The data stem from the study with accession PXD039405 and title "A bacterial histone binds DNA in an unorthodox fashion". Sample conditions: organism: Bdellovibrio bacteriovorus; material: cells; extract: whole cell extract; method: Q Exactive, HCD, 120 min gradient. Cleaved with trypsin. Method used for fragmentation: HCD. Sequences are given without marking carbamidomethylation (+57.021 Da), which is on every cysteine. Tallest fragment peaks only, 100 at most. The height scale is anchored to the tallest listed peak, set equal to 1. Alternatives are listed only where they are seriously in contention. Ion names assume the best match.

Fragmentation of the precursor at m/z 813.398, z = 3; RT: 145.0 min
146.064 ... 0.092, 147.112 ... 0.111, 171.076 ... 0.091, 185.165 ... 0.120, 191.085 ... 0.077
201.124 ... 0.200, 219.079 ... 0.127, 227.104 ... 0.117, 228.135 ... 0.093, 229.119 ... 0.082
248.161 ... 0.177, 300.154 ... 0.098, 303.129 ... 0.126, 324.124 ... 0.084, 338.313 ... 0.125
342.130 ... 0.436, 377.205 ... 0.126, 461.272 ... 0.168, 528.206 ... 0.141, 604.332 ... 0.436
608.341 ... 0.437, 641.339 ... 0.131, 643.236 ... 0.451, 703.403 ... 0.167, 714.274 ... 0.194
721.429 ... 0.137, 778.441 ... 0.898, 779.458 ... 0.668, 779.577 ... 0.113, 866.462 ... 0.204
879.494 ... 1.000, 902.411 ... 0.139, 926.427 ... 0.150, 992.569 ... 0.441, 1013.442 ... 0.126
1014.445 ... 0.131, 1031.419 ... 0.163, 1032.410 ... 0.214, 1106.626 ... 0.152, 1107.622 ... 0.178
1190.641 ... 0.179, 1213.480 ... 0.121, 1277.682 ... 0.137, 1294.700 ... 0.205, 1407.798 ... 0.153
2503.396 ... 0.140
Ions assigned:
mz,ion
147.11,y1
248.16,y2
461.27,y4
608.34,y5
721.43,y6
778.44,y7
879.49,y8
992.57,y9
1106.63,y10
604.33,y11^2+
1294.70,y12
1407.80,y13
219.08,b2
1031.42,b9
703.40,y6-18
1190.64,y11-17
1277.68,y12-17
191.09,a2
201.12,int(IS)
227.10,int(PE)
228.14,int(NL)
303.13,int(STN)
342.13,int(PED)
528.21,int(PEDW)
643.24,int(PEDWD)
714.27,int(PEDWDA)
1107.62,y10 13C
Best match: MSPEDWDAVISTNLTGLFNVTK
Confidence in the match: 0.90
Molecular formula: C108H168N26O36S
Monoisotopic mass: 2437.1835 Da
Explained intensity: 71%
Cleavages seen: 13 of 21
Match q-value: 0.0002
Protein match: 3-oxoacyl-(Acyl carrier protein) reductase (fabG, Q6MR20)
Protein's organism: Bdellovibrio bacteriovorus
Observed mass: 2437.172 Da